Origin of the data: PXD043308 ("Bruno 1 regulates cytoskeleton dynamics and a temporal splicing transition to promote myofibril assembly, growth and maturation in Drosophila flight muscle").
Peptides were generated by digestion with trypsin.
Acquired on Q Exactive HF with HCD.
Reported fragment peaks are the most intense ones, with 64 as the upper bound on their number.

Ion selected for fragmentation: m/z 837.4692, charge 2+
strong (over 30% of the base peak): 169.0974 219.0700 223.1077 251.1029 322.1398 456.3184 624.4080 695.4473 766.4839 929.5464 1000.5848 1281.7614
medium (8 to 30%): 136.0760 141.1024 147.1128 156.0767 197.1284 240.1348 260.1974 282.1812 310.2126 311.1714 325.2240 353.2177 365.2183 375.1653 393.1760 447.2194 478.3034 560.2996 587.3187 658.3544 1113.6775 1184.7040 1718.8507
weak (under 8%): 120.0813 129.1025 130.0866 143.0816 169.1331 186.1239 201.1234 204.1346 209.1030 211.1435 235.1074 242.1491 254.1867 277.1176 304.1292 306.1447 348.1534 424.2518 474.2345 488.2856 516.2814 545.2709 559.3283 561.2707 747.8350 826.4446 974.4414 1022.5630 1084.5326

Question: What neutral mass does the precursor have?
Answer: The neutral mass is 1672.924 Da, from (m/z − 1.00728) × 2.

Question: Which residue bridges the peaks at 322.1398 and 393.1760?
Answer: The two peaks differ by 71.0362; this matches alanine (A), residue mass 71.0371.

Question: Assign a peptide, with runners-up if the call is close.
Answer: SYAAPAIAYAAPAPVIK
Estimated confidence: 99%

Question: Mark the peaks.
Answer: 129.10 -> y1-18, 130.09 -> y1-17, 136.08 -> immonium Y, 141.10 -> internal AP-28, 143.08 -> internal AA, 147.11 -> y1, 169.10 -> internal AP, 169.13 -> internal PV-28, 197.13 -> internal PV, 223.11 -> a2, 235.11 -> internal YA, 240.13 -> internal AAP, 251.10 -> b2, 260.20 -> y2, 282.18 -> internal PAI, 304.13 -> b3-18, 306.14 -> internal YAA, 310.21 -> internal PVI, 311.17 -> internal AAPA, 322.14 -> b3, 353.22 -> internal APAI, 365.22 -> internal PAPV, 375.17 -> b4-18, 393.18 -> b4, 456.32 -> y4, 478.30 -> internal PAPVI, 516.28 -> internal PAIAY, 561.27 -> b6, 587.32 -> internal PAIAYA, 624.41 -> y6, 695.45 -> y7, 766.48 -> y8, 929.55 -> y9, 1000.58 -> y10, 1113.68 -> y11, 1184.70 -> y12, 1281.76 -> y13

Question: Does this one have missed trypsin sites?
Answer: None were missed.

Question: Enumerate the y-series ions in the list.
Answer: y1, y2, y4, y6, y7, y8, y9, y10, y11, y12 and y13.

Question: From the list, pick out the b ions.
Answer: b2, b3, b4 and b6.

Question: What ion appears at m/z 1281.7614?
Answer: Peak at m/z 1281.7614, assigned y13: the last 13 residues (PAIAYAAPAPVIK), charge 1+.